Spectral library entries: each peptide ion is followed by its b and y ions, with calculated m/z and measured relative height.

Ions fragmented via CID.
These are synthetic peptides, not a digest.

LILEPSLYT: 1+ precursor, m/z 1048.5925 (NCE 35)
340.259 = 0.02 "b3"
469.302 = 0.05 "b4"
566.355 = 0.01 "b5"
580.298 = 0.96 "y5"
653.387 = 0.15 "b6"
709.340 = 0.13 "y6"
766.471 = 0.52 "b7"
822.424 = 0.14 "y7"
929.534 = 1.00 "b8"

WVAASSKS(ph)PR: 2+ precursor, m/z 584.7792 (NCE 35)
175.119 = 0.05 "y1"
272.172 = 1.00 "y2"
286.155 = 0.13 "b2"
327.652 = 0.02 "y5 2+"
357.192 = 0.14 "b3"
371.168 = 0.02 "y6 2+"
406.687 = 0.03 "y7 2+"
428.229 = 0.06 "b4"
439.170 = 0.09 "y3"
442.205 = 0.48 "y8 2+"
491.740 = 0.09 "y9 2+"
497.723 = 0.04 "b9 2+"
515.261 = 0.04 "b5"
567.265 = 0.24 "y4"
602.293 = 0.04 "b6"
654.297 = 0.09 "y5"
730.388 = 0.11 "b7"
741.329 = 0.24 "y6"
812.366 = 0.11 "y7"
883.403 = 0.38 "y8"
897.387 = 0.18 "b8"
982.472 = 0.02 "y9"
994.439 = 0.01 "b9"

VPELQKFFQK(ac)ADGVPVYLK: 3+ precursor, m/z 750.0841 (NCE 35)
260.197 = 0.02 "y2"
326.171 = 0.05 "b3"
359.729 = 0.05 "y6 2+"
423.260 = 0.10 "y3"
439.255 = 0.05 "b4"
481.271 = 0.02 "y9 2+"
522.329 = 0.02 "y4"
559.306 = 0.05 "b9 2+"
566.324 = 0.12 "y10 2+"
567.314 = 0.19 "b5"
619.381 = 0.95 "y5"
630.353 = 0.24 "y11 2+"
644.358 = 0.24 "b10 2+"
679.877 = 0.24 "b11 2+"
695.409 = 0.07 "b6"
703.888 = 0.10 "y12 2+"
718.450 = 0.29 "y6"
737.390 = 0.57 "b12 2+"
765.901 = 0.17 "b13 2+"
775.471 = 0.45 "y7"
777.422 = 0.05 "y13 2+"
815.435 = 0.38 "b14 2+"
841.469 = 0.26 "y14 2+"
842.477 = 0.14 "b7"
863.962 = 0.02 "b15 2+"
890.498 = 1.00 "y8"
905.499 = 0.31 "y15 2+"
913.496 = 0.12 "b16 2+"
961.535 = 0.74 "y9"
962.041 = 0.52 "y16 2+"
989.545 = 0.17 "b8"
995.028 = 0.05 "b17 2+"
1026.562 = 0.67 "y17 2+"
1051.570 = 0.05 "b18 2+"
1075.088 = 0.14 "y18 2+"
1117.604 = 0.10 "b9"
1131.641 = 0.12 "y10"
1259.699 = 0.05 "y11"
1530.795 = 0.02 "b13"

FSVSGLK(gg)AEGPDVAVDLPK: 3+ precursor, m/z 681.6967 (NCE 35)
235.108 = 0.08 "b2"
244.166 = 0.05 "y2"
334.176 = 0.02 "b3"
357.250 = 0.10 "y3"
421.208 = 0.06 "b4"
452.748 = 0.03 "b8 2+"
472.277 = 0.09 "y4"
477.269 = 0.29 "y9 2+"
478.230 = 0.16 "b5"
505.779 = 0.26 "y10 2+"
517.269 = 0.05 "b9 2+"
545.780 = 0.05 "b10 2+"
570.301 = 0.08 "y11 2+"
571.345 = 0.22 "y5"
591.314 = 0.08 "b6"
594.306 = 0.02 "b11 2+"
605.819 = 0.17 "y12 2+"
642.382 = 0.40 "y6"
651.820 = 0.05 "b12 2+"
701.354 = 0.07 "b13 2+"
726.888 = 0.77 "y13 2+"
736.873 = 0.02 "b14 2+"
741.451 = 0.11 "y7"
783.430 = 0.18 "y14 2+"
786.407 = 0.03 "b15 2+"
811.941 = 0.32 "y15 2+"
833.452 = 0.17 "b7"
843.920 = 0.04 "b16 2+"
855.457 = 0.65 "y16 2+"
856.477 = 1.00 "y8"
900.462 = 0.06 "b17 2+"
904.489 = 0.48 "b8"
948.507 = 0.13 "y18 2+"
948.989 = 0.18 "b18 2+"
953.530 = 0.18 "y9"
1010.552 = 0.22 "y10"
1033.531 = 0.16 "b9"
1090.553 = 0.12 "b10"
1139.594 = 0.05 "y11"
1210.631 = 0.05 "y12"

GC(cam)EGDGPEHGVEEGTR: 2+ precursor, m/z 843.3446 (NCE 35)
333.188 = 0.14 "y3"
347.102 = 0.03 "b3"
404.123 = 0.01 "b4"
442.715 = 0.08 "y8 2+"
462.231 = 0.19 "y4"
498.677 = 0.02 "b10 2+"
519.150 = 0.16 "b5"
555.762 = 0.03 "y10 2+"
576.172 = 0.01 "b6"
584.273 = 0.92 "y11 2+"
591.273 = 0.23 "y5"
641.787 = 0.07 "y12 2+"
670.297 = 0.43 "y13 2+"
673.225 = 0.01 "b7"
690.342 = 0.09 "y6"
734.819 = 0.15 "y14 2+"
747.363 = 0.83 "y7"
802.267 = 0.08 "b8"
814.834 = 0.03 "y15 2+"
884.422 = 0.45 "y8"
939.326 = 0.39 "b9"
996.348 = 0.07 "b10"
1013.465 = 0.04 "y9"
1095.416 = 0.19 "b11"
1110.517 = 0.22 "y10"
1167.539 = 1.00 "y11"
1224.459 = 0.18 "b12"
1282.566 = 0.04 "y12"
1339.587 = 0.06 "y13"
1353.501 = 0.15 "b13"
1410.523 = 0.02 "b14"
1468.630 = 0.03 "y14"
1511.570 = 0.03 "b15"

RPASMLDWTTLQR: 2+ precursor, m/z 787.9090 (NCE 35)
254.161 = 0.03 "b2"
479.234 = 0.02 "b8 2+"
517.309 = 0.02 "y4"
543.271 = 0.03 "b5"
618.357 = 0.03 "y5"
656.355 = 0.07 "b6"
700.853 = 0.02 "b12 2+"
709.858 = 0.02 "y12 2+"
771.382 = 1.00 "b7"
804.436 = 0.96 "y6"
919.463 = 0.09 "y7"
957.461 = 0.05 "b8"
1032.547 = 0.06 "y8"
1058.509 = 0.05 "b9"
1159.556 = 0.03 "b10"
1163.588 = 0.02 "y9"
1250.620 = 0.03 "y10"
1272.641 = 0.05 "b11"
1321.657 = 0.08 "y11"
1400.699 = 0.08 "b12"
1418.710 = 0.13 "y12"

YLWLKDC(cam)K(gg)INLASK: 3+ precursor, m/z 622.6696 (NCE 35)
234.145 = 0.01 "y2"
277.155 = 0.15 "b2"
305.182 = 0.01 "y3"
418.266 = 0.05 "y4"
463.234 = 0.06 "b3"
524.284 = 0.05 "y8 2+"
532.309 = 0.07 "y5"
576.318 = 0.03 "b4"
581.798 = 0.02 "y9 2+"
611.308 = 0.05 "b8 2+"
645.393 = 0.21 "y6"
667.850 = 0.03 "b9 2+"
702.387 = 0.27 "y11 2+"
704.413 = 0.01 "b5"
724.871 = 0.01 "b10 2+"
781.413 = 0.01 "b11 2+"
795.427 = 1.00 "y12 2+"
816.932 = 0.01 "b12 2+"
819.440 = 0.03 "b6"
851.969 = 0.05 "y13 2+"
860.448 = 0.02 "b13 2+"